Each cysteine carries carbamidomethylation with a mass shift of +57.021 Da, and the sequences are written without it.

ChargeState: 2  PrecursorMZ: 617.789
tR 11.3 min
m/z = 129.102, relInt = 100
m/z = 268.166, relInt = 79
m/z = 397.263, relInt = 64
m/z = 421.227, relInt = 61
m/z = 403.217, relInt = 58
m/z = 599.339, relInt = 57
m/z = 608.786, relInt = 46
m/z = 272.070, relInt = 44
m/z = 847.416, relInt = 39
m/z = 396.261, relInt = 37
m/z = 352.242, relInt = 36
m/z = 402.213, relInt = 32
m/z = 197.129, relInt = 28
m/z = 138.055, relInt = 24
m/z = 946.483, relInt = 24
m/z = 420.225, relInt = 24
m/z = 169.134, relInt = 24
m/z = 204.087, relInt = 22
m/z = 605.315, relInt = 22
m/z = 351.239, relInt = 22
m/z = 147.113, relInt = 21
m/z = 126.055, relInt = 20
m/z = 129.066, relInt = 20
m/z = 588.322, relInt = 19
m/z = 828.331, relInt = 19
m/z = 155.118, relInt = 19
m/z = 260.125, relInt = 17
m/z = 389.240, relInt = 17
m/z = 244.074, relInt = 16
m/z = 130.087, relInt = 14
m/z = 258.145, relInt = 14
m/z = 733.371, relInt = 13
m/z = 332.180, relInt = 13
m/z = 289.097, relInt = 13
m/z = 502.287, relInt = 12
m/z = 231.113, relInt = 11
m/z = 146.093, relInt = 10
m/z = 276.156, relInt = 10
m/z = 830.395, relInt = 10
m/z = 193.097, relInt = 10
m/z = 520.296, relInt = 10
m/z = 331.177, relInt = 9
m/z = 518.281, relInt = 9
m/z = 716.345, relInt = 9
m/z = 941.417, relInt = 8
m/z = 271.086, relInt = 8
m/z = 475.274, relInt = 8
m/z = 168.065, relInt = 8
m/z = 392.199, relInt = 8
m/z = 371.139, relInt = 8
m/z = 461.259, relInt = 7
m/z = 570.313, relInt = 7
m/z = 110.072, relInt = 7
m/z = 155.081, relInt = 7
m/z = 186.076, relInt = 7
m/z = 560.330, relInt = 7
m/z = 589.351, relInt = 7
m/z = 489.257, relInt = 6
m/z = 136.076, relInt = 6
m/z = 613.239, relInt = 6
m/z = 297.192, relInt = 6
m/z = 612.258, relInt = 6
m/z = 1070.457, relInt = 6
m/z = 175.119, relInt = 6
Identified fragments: y1 +K (147.113), y2 +E (276.156), y3 +L (389.240), y4 +E (518.281), y5 +S (605.315), y6 +Q (733.371), y7 +N (847.416), y8 +V (946.483), b2 +QC (289.097), y1-H2O (129.102), y1-NH3 (130.087), y2-H2O (258.145), y6-NH3 (716.345), y7-NH3 (830.395), b2-H2O (271.086), b2-NH3 (272.070), b3-NH3 (371.139), b5-H2O (612.258), b5-NH3 (613.239), b7-H2O (828.331), b8-H2O (941.417), b9-H2O (1070.457), precursor-H2O^2 (608.786)
Best hit: QCVNQSELEK (confident)
Explained intensity: 35% | Bonds covered: 8 of 9 | Protein: Hydroxymethylglutaryl-CoA synthase (ERG13, P54839) | Position in protein: 61-70 | Organism: Saccharomyces cerevisiae | Precursor neutral mass: 1233.563 Da | Cleavage: one end was not made by the enzyme

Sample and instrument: The sample analysed here came from Saccharomyces cerevisiae. Sample conditions: material: affinity-purified protein complexes from cell lysate; medium: YPD rich medium; time: grown to OD600 1.0; extract: anti-FLAG or IgG bead affinity purification, on-bead trypsin digest. enzyme=trypsin. Fragmentation was carried out by HCD, with Q Exactive HF as the instrument.